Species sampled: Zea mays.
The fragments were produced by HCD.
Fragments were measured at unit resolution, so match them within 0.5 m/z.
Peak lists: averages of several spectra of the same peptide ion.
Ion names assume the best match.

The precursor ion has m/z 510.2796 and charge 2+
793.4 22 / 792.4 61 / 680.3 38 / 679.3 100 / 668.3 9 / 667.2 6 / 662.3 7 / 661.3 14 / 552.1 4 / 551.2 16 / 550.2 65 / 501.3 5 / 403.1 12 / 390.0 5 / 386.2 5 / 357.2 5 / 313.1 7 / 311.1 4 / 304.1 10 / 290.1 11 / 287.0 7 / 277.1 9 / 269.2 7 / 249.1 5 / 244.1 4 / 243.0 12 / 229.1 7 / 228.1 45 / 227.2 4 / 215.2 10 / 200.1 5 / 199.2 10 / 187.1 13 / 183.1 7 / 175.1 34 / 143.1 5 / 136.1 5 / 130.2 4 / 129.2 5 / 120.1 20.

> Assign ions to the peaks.
175.1 y1 +R; 304.1 y2 +E; 403.1 y3 +V; 550.2 y4 +F; 679.3 y5 +E; 792.4 y6 +L; 228.1 b3 +GGL; 287.0 y2-17; 386.2 y3-17; 661.3 y5-18; 313.1 a4; 501.3 prec-18^2; 120.1 imm(F); 551.2 y4+i; 680.3 y5+i; 793.4 y6+i

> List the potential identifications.
1. GGLLEFVER (confidence 99%)

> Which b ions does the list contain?
b3.

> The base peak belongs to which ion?
Ion y5 is the peak at m/z 679.3: the last 5 residues (EFVER), charge 1+.

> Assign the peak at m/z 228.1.
m/z 228.1 is b3: the first 3 residues (GGL), charge 1+.

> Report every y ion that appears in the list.
y1, y2, y3, y4, y5 and y6.